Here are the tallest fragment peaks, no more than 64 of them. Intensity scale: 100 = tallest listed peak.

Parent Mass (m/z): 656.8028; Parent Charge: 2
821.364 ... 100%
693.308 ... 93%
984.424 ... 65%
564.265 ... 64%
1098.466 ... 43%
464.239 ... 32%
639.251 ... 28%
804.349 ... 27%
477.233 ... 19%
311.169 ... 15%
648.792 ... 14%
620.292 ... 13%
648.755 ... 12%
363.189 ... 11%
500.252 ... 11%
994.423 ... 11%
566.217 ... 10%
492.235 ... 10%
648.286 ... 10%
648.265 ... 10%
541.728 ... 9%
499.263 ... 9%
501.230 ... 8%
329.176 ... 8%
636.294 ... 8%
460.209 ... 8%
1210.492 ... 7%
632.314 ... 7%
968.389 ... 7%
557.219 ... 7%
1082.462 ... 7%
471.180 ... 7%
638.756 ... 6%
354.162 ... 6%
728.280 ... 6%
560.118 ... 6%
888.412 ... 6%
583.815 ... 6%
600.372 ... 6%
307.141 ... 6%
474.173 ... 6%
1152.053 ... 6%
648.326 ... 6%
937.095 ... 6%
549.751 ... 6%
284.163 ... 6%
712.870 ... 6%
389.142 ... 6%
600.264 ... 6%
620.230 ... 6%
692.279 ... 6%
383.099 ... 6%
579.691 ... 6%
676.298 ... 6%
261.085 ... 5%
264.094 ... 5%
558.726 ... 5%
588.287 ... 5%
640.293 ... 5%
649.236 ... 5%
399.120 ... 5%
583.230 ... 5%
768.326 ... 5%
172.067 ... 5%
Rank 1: LTNYQESNTSR
Conf.: 99%
Modifications: none
Calculated mass: 1311.6055 Da
Precursor mass error: -11.0 ppm
Intensity explained: 58%
Bond coverage: 8 of 10
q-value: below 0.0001
Neutral mass: 1311.591 Da
Residues whose order the peaks leave open: T9-R11
Interpreted peaks:
363.189 y3
477.233 y4
564.265 y5
693.308 y6
821.364 y7
984.424 y8
1098.466 y9
600.264 y10^2+
329.176 b3
492.235 b4
620.292 b5
460.209 y4-NH3
804.349 y7-NH3
311.169 b3-H2O
648.286 precursor-NH3^2+
648.792 precursor-NH3^2+ isotope

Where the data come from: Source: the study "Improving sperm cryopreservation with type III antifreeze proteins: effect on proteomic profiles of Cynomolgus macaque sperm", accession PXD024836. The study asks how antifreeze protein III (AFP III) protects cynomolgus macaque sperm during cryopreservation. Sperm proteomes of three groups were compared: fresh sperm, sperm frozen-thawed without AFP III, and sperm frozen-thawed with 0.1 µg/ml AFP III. Experimental condition: organism: Macaca fascicularis; material: sperm. Digest: trypsin. Measurements were performed with timsTOF Pro as the instrument.